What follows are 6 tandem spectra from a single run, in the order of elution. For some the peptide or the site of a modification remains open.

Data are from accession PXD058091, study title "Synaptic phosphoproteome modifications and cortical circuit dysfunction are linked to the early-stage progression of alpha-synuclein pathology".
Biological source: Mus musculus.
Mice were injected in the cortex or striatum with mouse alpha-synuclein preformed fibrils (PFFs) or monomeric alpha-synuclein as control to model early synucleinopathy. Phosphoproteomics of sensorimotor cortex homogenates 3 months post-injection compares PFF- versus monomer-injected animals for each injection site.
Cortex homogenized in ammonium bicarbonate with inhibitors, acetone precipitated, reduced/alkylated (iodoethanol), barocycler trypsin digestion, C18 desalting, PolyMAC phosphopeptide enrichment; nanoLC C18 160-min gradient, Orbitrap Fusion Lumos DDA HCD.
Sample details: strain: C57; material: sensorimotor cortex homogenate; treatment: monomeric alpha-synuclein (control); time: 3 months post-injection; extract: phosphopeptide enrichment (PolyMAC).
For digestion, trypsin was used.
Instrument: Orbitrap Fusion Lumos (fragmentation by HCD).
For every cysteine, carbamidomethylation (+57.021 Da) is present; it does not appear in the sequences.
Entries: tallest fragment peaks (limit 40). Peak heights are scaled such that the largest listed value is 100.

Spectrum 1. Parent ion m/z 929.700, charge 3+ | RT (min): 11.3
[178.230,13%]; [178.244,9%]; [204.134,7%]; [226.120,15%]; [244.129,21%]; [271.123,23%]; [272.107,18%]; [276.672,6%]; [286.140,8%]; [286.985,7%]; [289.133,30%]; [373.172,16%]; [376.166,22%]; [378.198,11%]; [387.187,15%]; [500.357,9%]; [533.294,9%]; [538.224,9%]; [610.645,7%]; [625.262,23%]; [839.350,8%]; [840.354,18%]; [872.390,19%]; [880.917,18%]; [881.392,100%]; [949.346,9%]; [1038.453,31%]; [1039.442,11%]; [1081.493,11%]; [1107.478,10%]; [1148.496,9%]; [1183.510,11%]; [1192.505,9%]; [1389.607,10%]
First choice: CKSPTSDHVNGHCTS[Phospho]PTSQSCSSGK via the M+1 peak
Probability: 0.55
Next best: CKSPTSDHVN[Deamidated]GHCT[Phospho]SPTSQSCSSGK (prob. 0.30)
Peak annotations (first sequence):
1038.453: y10
289.133: b2
271.123: b2-H2O
625.262: y6
376.166: b3
840.354: y8
272.107: b2-NH3
373.172: int SPTS
1183.510: b11
378.198: y4
1107.478: y11-H3PO4
538.224: y5
286.140: int SPT
204.134: y2

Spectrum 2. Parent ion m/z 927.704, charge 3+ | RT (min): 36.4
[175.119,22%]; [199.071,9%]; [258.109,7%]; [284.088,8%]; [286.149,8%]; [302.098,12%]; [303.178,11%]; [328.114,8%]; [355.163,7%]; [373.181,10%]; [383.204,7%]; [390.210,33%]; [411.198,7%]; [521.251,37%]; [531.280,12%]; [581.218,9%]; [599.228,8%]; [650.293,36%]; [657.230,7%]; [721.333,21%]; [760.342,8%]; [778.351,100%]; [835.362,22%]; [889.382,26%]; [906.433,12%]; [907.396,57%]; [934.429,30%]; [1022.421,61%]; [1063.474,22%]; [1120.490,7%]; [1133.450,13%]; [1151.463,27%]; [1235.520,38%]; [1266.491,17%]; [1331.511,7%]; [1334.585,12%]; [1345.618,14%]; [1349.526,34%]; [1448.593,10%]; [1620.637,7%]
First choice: KLSSNCSGVEGDVT[Phospho]DEDEGAEMSQR via the M+1 peak
Probability: 0.65
Next best: KLSS[Phospho]NCSGVEGDVTDEDEGAEMSQR via the M+1 peak (prob. 0.10); KLS[Phospho]SNCSGVEGDVTDEDEGAEMSQR via the M+1 peak (prob. 0.10); KLSSNCS[Phospho]GVEGDVTDEDEGAEMSQR via the M+1 peak (prob. 0.10)
Same sequence; the site is what is uncertain.
Peak annotations (first sequence):
778.351: y7
1022.421: y9
907.396: y8
521.251: y4
650.293: y5
1349.526: y12-H3PO4
390.210: y3
1151.463: y10
889.382: y8-H2O
175.119: y1
721.333: y6
1266.491: y11
1133.450: y10-H2O
302.098: int EGD
303.178: y2
373.181: y3-NH3
1448.593: y13-H3PO4
284.088: int EGD-H2O
286.149: y2-NH3
1620.637: y15-H3PO4
258.109: int EGA

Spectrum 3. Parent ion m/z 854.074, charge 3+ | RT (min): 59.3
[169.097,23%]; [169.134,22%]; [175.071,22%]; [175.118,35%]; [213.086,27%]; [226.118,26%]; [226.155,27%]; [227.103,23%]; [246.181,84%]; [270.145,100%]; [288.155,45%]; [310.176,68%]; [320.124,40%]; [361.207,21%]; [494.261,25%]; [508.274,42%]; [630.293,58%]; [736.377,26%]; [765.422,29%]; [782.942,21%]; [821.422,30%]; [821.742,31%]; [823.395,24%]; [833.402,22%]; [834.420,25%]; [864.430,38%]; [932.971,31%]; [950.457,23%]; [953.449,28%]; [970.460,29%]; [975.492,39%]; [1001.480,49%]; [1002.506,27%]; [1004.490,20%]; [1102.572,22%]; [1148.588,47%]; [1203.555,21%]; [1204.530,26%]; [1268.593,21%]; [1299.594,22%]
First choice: SSILES[Phospho]PKKCSN[Deamidated]GVQQEVFDVK
Probability: 0.85
Next best: none
Peak annotations:
270.145: b3-H2O
246.181: y2
1148.588: y10
288.155: b3
508.274: y4
864.430: y7
821.422: prec-H3PO4^3
736.377: y6
175.071: b2
361.207: y3

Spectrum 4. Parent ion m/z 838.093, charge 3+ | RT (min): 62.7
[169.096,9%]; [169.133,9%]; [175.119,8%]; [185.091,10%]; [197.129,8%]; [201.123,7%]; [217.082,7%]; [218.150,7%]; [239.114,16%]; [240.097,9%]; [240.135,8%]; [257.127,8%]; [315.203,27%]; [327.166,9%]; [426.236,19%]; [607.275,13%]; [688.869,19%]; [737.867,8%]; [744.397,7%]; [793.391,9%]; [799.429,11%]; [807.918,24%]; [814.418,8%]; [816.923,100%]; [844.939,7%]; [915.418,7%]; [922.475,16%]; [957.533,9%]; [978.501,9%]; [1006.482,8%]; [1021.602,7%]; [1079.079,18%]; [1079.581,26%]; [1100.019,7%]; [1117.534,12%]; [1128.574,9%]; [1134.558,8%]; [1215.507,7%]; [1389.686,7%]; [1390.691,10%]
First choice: QQPYQMRPSLYALS[Phospho]PVKEPAK via the M+1 peak
Probability: 0.60
Next best: none
Peak annotations:
315.203: y3
1079.581: y19-H3PO4^2 M+1
426.236: y4-H2O
1079.079: y19-H3PO4^2
239.114: b2-H2O
240.097: b2-NH3
257.127: b2
1021.602: y10-H3PO4
201.123: y2-NH3
218.150: y2
915.418: b7-NH3

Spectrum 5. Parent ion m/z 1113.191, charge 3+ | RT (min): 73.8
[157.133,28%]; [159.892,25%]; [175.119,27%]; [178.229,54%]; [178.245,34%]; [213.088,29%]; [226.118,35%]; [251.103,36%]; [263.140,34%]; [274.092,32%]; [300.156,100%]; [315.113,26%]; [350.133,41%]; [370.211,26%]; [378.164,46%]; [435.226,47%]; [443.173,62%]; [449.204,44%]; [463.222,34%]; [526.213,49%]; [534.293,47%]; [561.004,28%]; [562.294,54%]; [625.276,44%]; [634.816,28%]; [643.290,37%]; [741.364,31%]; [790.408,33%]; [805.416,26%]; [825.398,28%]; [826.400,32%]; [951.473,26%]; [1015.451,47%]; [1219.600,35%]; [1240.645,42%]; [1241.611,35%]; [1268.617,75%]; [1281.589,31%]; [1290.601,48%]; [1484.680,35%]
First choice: LADYVVPGCQTVLS[Phospho]PTASEPDTTLTKTS[Phospho]PK via the M+1 peak
Probability: 0.30
Next best: LADYVVPGCQTVLSPTAS[Phospho]EPDTTLTKTS[Phospho]PK via the M+1 peak (prob. 0.05); LADYVVPGCQTVLSPT[Phospho]ASEPDTTLTKTS[Phospho]PK via the M+1 peak (prob. 0.05)
Same sequence; the site is what is uncertain.
Peak annotations (first sequence):
300.156: b3
1268.617: y11
443.173: int PGCQ
562.294: b5
534.293: a5
435.226: a4
449.204: int ADYV
643.290: int PGCQTV
1484.680: y13
463.222: b4
741.364: y6
1281.589: y23-NH3^2
157.133: a2
634.816: y11^2
315.113: int PGC

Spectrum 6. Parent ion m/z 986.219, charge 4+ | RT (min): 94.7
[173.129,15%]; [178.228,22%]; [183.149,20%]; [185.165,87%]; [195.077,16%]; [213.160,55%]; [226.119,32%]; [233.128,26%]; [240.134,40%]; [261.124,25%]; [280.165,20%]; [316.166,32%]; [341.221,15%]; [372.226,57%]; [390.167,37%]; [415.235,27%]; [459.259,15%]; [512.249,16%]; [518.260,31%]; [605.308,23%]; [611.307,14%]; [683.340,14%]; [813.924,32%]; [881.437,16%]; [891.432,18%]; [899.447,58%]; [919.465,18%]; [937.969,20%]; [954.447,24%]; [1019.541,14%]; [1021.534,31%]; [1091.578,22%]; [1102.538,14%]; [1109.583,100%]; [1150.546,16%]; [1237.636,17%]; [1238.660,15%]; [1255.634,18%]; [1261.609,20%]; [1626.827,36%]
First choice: VLYS[Phospho]PIS[Phospho]PLS[Phospho]PGHALEPAFVPYEKPLPDDISPQK
Probability: 0.50
Next best: none
Peak annotations:
1109.583: y10
185.165: a2
899.447: y8
372.226: y3
213.160: b2
390.167: int PYE
1626.827: y14
813.924: y14^2
226.119: int PQ
316.166: int PAF
518.260: int PYEK
415.235: int PAFV
233.128: int PY-CO
261.124: int PY
605.308: int PGHALE
1091.578: y10-H2O
1237.636: y22-NH3^2
881.437: y8-H2O
459.259: y4